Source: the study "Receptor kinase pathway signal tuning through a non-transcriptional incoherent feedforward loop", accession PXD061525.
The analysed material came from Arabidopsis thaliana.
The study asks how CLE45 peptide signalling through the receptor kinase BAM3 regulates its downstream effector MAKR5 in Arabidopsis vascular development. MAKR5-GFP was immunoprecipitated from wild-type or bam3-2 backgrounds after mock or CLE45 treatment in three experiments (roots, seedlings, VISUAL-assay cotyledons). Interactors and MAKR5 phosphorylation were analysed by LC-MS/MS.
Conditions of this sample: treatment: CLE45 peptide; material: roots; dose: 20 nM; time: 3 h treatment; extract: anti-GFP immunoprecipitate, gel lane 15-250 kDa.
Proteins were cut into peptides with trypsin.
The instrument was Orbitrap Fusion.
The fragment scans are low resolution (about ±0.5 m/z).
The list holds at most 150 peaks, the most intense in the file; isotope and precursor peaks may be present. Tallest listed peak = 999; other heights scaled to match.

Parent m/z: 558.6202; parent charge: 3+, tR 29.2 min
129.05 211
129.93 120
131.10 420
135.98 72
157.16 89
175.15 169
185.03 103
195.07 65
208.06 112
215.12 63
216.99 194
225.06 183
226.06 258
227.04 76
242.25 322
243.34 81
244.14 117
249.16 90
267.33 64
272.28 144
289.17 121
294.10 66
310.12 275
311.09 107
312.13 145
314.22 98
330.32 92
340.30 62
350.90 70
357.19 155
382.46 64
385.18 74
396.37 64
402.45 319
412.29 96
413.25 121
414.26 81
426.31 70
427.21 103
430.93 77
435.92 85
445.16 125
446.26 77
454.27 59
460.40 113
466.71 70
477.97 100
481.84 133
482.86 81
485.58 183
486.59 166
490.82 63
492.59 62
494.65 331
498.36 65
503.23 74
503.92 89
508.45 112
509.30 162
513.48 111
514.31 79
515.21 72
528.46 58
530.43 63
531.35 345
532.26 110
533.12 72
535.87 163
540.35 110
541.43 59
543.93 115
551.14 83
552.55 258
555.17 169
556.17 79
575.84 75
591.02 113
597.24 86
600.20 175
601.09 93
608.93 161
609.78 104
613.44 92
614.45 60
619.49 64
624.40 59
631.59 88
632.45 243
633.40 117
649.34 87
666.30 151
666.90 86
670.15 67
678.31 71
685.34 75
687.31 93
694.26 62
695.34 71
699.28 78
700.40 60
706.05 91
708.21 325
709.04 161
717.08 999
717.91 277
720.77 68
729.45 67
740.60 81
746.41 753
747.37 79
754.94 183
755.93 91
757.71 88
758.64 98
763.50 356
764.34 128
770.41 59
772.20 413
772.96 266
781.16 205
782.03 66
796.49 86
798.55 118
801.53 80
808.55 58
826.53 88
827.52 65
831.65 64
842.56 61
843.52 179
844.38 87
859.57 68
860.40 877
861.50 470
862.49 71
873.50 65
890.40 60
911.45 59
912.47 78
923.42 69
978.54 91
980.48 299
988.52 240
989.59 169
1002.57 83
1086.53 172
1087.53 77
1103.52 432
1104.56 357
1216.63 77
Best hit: IQTDIDKNNTEINR
ID confidence: very strong, 99%
Competing matches: none found
Modified residues: none
Monoisotopic mass: 1672.8380 Da
Precursor error: +0.4 ppm
Measured neutral mass: 1672.839 Da
Order not shown by the fragments: none
Matched peaks:
- 157.16: y1-H2O
- 175.15: y1
- 242.25: b2
- 289.17: y2
- 402.45: y3
- 430.93: y7++
- 494.65: y8++
- 531.35: y4
- 532.26: y4 isotope
- 552.55: y9++
- 608.93: y10++
- 632.45: y5
- 633.40: y5 isotope
- 666.30: y11++
- 717.08: y12++
- 746.41: y6
- 747.37: y6 isotope
- 781.16: y13++
- 860.40: y7
- 861.50: y7 isotope
- 988.52: y8
- 989.59: y8 isotope
- 1103.52: y9
- 1104.56: y9 isotope
- 1216.63: y10